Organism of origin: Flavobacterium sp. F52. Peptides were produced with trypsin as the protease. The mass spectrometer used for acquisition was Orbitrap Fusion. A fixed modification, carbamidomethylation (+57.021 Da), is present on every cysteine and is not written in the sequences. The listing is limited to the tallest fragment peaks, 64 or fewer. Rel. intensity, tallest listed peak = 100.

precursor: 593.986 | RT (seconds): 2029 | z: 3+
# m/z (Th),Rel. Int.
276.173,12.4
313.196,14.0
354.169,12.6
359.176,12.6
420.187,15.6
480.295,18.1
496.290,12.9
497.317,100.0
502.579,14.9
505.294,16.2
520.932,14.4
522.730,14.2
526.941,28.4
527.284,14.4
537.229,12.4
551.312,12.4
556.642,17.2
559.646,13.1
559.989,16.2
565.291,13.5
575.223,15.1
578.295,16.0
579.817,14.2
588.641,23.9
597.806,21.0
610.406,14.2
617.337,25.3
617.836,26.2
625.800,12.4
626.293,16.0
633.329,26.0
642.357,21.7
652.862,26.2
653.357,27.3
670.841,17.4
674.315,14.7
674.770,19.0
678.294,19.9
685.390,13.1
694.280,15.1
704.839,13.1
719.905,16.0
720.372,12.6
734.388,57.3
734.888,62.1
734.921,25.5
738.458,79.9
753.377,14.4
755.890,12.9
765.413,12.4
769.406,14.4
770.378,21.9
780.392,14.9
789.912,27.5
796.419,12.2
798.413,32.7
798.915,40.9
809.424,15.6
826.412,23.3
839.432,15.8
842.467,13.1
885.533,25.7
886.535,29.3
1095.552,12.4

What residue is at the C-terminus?
Lysine, symbol K.

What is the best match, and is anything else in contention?
ALQYAGQYFGAIPRPK
Estimated confidence: 0.99

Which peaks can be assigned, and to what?
420.187 internal QYAG; 480.295 y4-NH3; 497.317 y4; 610.406 y5; 617.337 y11²⁺; 617.836 y11²⁺ isotope; 652.862 y12²⁺; 734.388 y13²⁺; 734.888 y13²⁺ isotope; 738.458 y7; 789.912 y14-NH3²⁺; 798.413 y14²⁺; 798.915 y14²⁺ isotope; 885.533 y8
Likely co-fragmented peptide: DNLHIVFTSLHGTSIK [z=3] - 505.294 y5; 642.357 y6; 839.432 b7; 842.467 y8